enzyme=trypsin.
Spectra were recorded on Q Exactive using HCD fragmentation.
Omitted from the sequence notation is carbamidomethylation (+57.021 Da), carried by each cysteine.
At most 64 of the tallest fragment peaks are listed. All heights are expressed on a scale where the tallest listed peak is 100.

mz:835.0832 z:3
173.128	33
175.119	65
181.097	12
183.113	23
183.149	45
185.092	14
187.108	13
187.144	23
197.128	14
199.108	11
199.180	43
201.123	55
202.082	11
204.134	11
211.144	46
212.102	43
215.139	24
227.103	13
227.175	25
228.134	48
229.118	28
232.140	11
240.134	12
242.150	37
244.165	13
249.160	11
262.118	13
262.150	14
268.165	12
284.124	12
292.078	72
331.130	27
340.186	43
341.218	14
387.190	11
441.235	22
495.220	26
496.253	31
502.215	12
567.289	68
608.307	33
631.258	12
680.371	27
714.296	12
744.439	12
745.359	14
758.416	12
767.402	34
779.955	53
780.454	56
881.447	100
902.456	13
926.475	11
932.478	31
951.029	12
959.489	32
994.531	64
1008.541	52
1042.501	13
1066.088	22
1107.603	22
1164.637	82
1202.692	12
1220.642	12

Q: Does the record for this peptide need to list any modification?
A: Modifications to report: none.

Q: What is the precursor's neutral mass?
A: The neutral mass is 2502.228 Da, from (m/z − 1.00728) × 3.

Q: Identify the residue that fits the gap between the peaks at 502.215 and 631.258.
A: Gap: 129.043 | Match: glutamate (E) | Residue mass: 129.043

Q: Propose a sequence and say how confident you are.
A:
  MCPIETPEGPNIGLINSLASYAR (0.99)

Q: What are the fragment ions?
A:
  881.447 y8+
  1164.637 y11+
  292.078 b2+
  567.289 y5+
  175.119 y1+
  994.531 y9+
  340.186 internal-PIE
  767.402 y7+
  608.307 internal-PEGPNI
  496.253 y4+
  680.371 y6+
  495.220 internal-PEGPN
  441.235 internal-PIET
  341.218 internal-LIN
  631.258 b5+
  714.296 b6-H2O+
  284.124 internal-PEG
  502.215 b4+

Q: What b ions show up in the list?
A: b2, b4 and b5.

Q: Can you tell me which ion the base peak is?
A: The peak at m/z 881.447 is assigned to y8+, which represents the last 8 residues (NSLASYAR), charge 1+.

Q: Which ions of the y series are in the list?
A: y1, y4, y5, y6, y7, y8, y9 and y11.